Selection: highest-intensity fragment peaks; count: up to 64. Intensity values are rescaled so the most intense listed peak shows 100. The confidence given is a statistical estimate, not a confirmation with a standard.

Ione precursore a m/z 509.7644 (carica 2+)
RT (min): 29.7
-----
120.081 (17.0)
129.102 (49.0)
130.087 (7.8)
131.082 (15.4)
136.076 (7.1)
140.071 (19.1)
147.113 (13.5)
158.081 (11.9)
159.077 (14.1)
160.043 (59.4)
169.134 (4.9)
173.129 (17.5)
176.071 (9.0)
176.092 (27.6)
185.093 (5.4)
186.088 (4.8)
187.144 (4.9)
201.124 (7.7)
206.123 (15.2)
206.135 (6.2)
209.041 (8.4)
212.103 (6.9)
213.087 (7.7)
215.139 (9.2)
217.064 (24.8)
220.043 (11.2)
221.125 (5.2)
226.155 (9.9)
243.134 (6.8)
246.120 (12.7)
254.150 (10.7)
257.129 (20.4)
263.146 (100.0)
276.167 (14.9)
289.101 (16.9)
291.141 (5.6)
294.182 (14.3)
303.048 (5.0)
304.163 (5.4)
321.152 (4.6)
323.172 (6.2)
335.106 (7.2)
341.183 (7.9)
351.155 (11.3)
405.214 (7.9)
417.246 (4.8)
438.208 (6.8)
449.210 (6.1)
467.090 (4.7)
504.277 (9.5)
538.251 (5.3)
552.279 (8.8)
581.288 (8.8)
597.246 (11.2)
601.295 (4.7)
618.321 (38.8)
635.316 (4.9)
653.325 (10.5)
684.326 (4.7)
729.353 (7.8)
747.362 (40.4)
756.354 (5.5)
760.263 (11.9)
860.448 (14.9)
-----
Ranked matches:
  ASLENSLRE, probability 99%
Chemical formula: C41H71N13O17; Theoretical neutral mass: 1017.5091 Da; Mass error: +5.1 ppm; Explained intensity: 19%; Precursor neutral mass: 1017.514 Da; Specificity: one end was not made by the enzyme
Peak annotations:
a2	131.082
b2	159.077
b3-18	254.150
y2	304.163
y3	417.246
y4	504.277
y5-17	601.295
y5	618.321
y6-18	729.353
y6	747.362
y7	860.448

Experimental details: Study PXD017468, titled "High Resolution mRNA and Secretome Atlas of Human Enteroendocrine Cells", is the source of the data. The sample was prepared from Homo sapiens. Conditions of this sample: material: organoid conditioned medium; treatment: forskolin; dose: 10 µM; time: 24 h secretion after 5 days differentiation; extract: 10 kDa filtrate, endogenous peptides. Peptides were generated by digestion with trypsin. Setup: Q Exactive HF, HCD.